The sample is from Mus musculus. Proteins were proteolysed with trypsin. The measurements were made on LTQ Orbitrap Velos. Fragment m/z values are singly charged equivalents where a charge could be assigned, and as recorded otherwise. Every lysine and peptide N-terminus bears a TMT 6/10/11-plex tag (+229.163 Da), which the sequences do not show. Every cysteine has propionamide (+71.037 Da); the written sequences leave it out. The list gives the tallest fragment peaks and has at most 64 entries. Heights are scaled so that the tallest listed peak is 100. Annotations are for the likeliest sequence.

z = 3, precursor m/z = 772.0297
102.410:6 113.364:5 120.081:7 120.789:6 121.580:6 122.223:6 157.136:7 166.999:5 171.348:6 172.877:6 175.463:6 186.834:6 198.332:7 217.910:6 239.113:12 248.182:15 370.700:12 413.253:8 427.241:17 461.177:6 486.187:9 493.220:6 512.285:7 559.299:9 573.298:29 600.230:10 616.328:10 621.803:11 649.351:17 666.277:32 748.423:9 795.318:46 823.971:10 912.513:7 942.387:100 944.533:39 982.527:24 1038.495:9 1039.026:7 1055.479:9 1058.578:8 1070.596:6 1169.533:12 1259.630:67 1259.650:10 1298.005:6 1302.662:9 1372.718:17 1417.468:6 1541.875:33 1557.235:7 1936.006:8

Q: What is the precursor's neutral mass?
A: Neutral mass = 3 × (m/z − 1.00728) = 2313.067 Da.

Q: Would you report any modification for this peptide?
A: None to report.

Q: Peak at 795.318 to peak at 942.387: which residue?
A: Subtraction gives 147.069, which matches the residue mass of phenylalanine (F) (147.068).

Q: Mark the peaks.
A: 666.277 y5; 795.318 y6 +E; 942.387 y7 +F; 1055.479 y8 +I; 370.700 b5^2; 427.241 b6^2 +L; 982.527 b7 +E; 573.298 b8^2 +Y; 1259.630 b9 +N; 1372.718 b10 +I; 621.803 b9-17^2; 120.081 immonium F

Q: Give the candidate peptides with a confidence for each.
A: THNSALEYNIFEGMECR
How sure: 0.99
Other possibilities: -